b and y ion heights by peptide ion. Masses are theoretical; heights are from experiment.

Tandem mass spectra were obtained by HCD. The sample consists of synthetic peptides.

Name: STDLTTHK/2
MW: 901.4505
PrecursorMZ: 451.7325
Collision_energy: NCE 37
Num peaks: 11
147.113 25 y1+
189.087 62 b2+
284.172 100 y2+
304.114 27 b3+
357.693 3 y6++
385.219 52 y3+
408.217 3 y7++
486.267 67 y4+
599.351 60 y5+
714.378 79 y6+
815.426 8 y7+

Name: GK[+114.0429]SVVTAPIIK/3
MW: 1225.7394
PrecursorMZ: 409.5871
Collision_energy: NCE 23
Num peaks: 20
147.113 3 y1+
235.670 13 y4++
243.637 4 b4++
260.197 5 y2+
271.189 2 y5++
293.171 4 b5++
300.167 6 b2+
321.713 6 y6++
343.695 3 b6++
371.247 6 y7++
373.281 2 y3+
387.199 14 b3+
470.334 49 y4+
486.267 42 b4+
541.371 23 y5+
585.336 11 b5+
642.419 100 y6+
686.383 6 b6+
741.487 41 y7+
757.420 2 b7+

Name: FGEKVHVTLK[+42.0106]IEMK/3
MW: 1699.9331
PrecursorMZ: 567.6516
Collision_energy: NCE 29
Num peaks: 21
147.113 55 y1+
205.097 28 b2+
278.153 56 y2+
349.685 55 b6++
399.219 38 b7++
449.743 35 b8++
506.285 9 b9++
520.280 31 y4+
561.303 9 b5+
570.826 11 y9++
591.338 37 b10++
647.880 16 b11++
684.408 33 y11++
690.385 43 y5+
698.362 55 b6+
712.401 16 b12++
748.929 25 y12++
777.440 70 y13++
803.470 47 y6+
904.517 100 y7+
1003.586 27 y8+

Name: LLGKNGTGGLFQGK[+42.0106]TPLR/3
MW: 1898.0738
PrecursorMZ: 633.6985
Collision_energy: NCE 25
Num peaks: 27
175.119 5 y1+
227.175 14 b2+
284.197 2 b3+
357.219 5 y6++
385.256 22 y3+
399.727 2 b9++
421.248 13 y7++
456.269 11 b10++
486.303 20 y4+
494.782 22 y8++
529.803 5 b11++
579.835 3 y10++
593.833 11 b12++
622.343 5 b13++
656.409 12 y5+
684.404 2 b7+
707.396 2 b14++
713.430 100 y6+
757.920 2 b15++
798.447 20 b9+
836.960 43 y16++
841.489 57 y7+
893.502 11 y17++
911.531 41 b10+
988.557 20 y8+
1058.599 12 b11+
1186.658 2 b12+

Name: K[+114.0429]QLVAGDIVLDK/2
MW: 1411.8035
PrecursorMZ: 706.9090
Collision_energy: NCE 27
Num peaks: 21
147.113 15 y1+
262.140 19 y2+
371.204 36 b2+
375.224 25 y3+
470.267 5 b8++
474.292 11 y4+
484.288 38 b3+
583.356 30 b4+
587.376 12 y5+
654.393 16 b5+
702.403 4 y6+
759.425 28 y7+
826.442 8 b7+
830.462 82 y8+
929.530 61 y9+
939.526 17 b8+
1038.594 15 b9+
1042.614 100 y10+
1151.678 9 b10+
1170.673 15 y11+
1266.705 7 b11+